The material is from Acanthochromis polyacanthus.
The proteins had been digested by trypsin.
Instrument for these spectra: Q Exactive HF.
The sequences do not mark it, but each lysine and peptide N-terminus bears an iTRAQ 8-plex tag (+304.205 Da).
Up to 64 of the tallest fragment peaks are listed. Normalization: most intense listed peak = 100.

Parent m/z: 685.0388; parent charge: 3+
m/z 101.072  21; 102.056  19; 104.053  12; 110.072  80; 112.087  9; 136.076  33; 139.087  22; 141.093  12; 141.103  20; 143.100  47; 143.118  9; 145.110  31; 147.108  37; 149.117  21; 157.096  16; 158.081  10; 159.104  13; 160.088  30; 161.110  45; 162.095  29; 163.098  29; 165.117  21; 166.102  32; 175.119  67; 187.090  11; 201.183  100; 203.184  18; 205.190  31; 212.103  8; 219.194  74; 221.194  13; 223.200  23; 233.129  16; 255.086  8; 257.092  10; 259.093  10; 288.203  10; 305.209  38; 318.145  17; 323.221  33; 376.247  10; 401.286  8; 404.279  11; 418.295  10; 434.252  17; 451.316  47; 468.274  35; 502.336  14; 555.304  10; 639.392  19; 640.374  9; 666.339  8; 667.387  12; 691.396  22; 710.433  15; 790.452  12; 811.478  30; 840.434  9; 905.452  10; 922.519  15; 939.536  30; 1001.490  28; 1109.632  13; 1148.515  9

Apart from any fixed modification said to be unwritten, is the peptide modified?
No, there is none to report.

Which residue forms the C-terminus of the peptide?
R, that is, arginine.

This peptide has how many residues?
It contains 15 residues.

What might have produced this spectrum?
YSEPYGIQTAHTLIR (secure, 99%)

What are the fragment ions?
101.072 is imm Q, 102.056 is imm E, 110.072 is imm H, 112.087 is imm R-NH3, 136.076 is imm Y, 175.119 is y1, 288.203 is y2, 318.145 is int PYG, 401.286 is y3, 468.274 is b1, 502.336 is y4, 555.304 is b2, 639.392 is y5, 666.339 is b3-H2O, 710.433 is y6, 811.478 is y7, 922.519 is y8-NH3, 939.536 is y8, 1001.490 is b6, 1109.632 is y10

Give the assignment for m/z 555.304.
The identity of the m/z 555.304 peak is b2: the first 2 residues (YS), charge 1+.

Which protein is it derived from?
Alpha-aminoadipic semialdehyde synthase, mitochondrial (A0A3Q1FQV4), residues 712 to 726; number of other genes with the same peptide: 1.

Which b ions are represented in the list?
b1, b2 and b6.